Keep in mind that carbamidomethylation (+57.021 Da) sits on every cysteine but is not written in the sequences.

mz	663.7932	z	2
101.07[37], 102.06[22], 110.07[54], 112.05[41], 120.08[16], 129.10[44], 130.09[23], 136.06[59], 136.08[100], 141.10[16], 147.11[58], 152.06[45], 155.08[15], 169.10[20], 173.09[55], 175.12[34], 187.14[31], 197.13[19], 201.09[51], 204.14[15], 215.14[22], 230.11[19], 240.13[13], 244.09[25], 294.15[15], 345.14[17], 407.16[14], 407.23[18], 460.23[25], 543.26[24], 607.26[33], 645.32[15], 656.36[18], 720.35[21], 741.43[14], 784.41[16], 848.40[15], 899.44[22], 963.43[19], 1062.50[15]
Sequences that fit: {"AEYDQIM[Oxidation]NGNR": "firm"}
Mods: oxidation on M7 | Precursor error: +3.6 ppm | Share of listed intensity explained: 41% | Backbone bonds with an ion: 7 of 10 | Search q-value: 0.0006 | Protein match: Intermediate filament protein ifa-2 (mua-6, O02365) | Taxon: Caenorhabditis elegans | Order taken from the database: A1-E2, N8-N10
Ions assigned: 136.08: immonium Y, 173.09: a2+, 201.09: b2+, 101.07: immonium Q, 175.12: y1+, 607.26: y5+, 460.23: y4+, 899.44: y8-CH4SO+, 102.06: immonium E, 720.35: y6+, 963.43: y8+, 784.41: y7-CH4SO+, 1062.50: y9-CH4SO+, 848.40: y7+

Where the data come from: The study's record names Caenorhabditis elegans and Homo sapiens. Enzyme: trypsin. These are HCD spectra acquired on Q Exactive HF.